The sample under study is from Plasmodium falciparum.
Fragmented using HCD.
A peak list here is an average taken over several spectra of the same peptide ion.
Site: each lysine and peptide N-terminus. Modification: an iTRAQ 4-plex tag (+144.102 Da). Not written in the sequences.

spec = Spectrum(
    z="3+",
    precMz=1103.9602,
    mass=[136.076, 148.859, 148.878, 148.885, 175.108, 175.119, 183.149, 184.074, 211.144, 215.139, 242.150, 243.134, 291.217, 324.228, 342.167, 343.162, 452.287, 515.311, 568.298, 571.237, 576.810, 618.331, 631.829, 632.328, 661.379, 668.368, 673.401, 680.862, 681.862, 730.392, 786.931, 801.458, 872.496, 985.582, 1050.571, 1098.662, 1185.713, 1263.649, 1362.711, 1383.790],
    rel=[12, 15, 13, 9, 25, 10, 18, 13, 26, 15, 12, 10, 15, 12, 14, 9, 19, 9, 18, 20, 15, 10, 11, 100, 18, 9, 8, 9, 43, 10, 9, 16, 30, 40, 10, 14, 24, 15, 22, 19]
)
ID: EKDTPFEQVPILQIGDLILAQSQAIVR
Certainty: 99%
Close rivals: none in contention
PTMs: only the fixed ones
Molecular formula: C144[13C]6H249N37[15N]2O44
Organism: Plasmodium falciparum
Peak labels: 175.119: y(1); 183.149: internal PI-CO; 211.144: internal PI; 242.150: internal LQ; 324.228: internal PIL; 452.287: internal PILQ; 568.298: b(7)²⁺; 632.328: b(8)²⁺; 661.379: b(3); 673.401: y(6); 681.862: b(9)²⁺; 730.392: b(10)²⁺; 786.931: b(11)²⁺; 801.458: y(7); 872.496: y(8); 985.582: y(9); 1098.662: y(10); 1263.649: b(8); 1362.711: b(9); 1383.790: y(13)